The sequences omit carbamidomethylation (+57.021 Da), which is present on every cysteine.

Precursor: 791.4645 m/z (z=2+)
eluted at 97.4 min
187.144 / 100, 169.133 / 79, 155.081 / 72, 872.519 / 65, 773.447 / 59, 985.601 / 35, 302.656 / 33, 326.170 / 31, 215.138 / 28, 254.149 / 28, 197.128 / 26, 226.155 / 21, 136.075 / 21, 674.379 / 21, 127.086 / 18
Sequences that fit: {"TLGPVEIVVANAGITK": "90%"}
Formula: C71H124N18O22; Monoisotopic mass: 1580.9138 Da; Precursor mass error: +0.4 ppm; Share of listed intensity explained: 76%; Bond coverage: 5 of 15; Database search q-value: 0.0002
Assigned peaks: a2 = 187.144 | internal GP = 155.081 | y9 = 872.519 | y8 = 773.447 | y10 = 985.601 | internal PVE = 326.170 | b2 = 215.138 | b3-H2O = 254.149 | b2-H2O = 197.128 | y7 = 674.379 | internal GP-CO = 127.086

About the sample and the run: The sample comes from Microbacterium sp. LEw-1055. Sample details: strain: Viu22. Proteins were cut into peptides with trypsin. The instrument used was Q Exactive HF.